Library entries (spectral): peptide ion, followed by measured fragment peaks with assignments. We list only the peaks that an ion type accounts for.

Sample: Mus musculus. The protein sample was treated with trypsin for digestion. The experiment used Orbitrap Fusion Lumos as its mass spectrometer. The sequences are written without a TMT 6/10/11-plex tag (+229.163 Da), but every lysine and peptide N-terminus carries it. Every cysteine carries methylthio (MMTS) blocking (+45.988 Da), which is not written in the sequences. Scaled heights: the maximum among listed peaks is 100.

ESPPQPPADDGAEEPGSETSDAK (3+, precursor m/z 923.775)
155.081/4.3 <PG internal>,
230.170/21.7 <whole tag>,
242.113/4.0 <PGS internal>,
244.093/3.1 <DGA internal>,
259.092/3.6 <EE internal>,
266.149/8.5 <PPA internal>,
284.123/3.3 <PAD internal>,
323.171/6.0 <PPQ internal>,
331.217/4.4 <a1>,
359.213/17.7 <b1>,
371.156/5.1 <EPGS internal>,
376.276/17.0 <y1>,
381.177/11.9 <PPAD internal>,
399.151/5.1 <PADD internal>,
418.250/3.5 <a2>,
446.244/24.4 <b2>,
447.313/41.3 <y2>,
496.204/12.2 <PPADD internal>,
551.782/5.3 <y9-18^2>,
552.284/5.6 <y9-18^2 iso1>,
553.225/8.1 <PPADDG internal>,
560.787/27.0 <y9^2>,
562.340/13.5 <y3>,
649.371/22.5 <y4>,
740.414/30.3 <a5>,
750.419/27.7 <y5>,
768.409/100.0 <b5>,
879.458/7.9 <y6>,
966.493/6.5 <y7>,
1001.458/8.0 <y18^2>,
1001.958/15.2 <y18^2 iso1>,
1023.513/11.4 <y8>,
1033.551/4.0 <b8>,
1102.554/3.5 <y9-18>,
1120.567/65.3 <y9>,
1148.577/3.8 <b9>,
1249.612/4.0 <y10>,
1378.654/4.1 <y11>
Certainty: high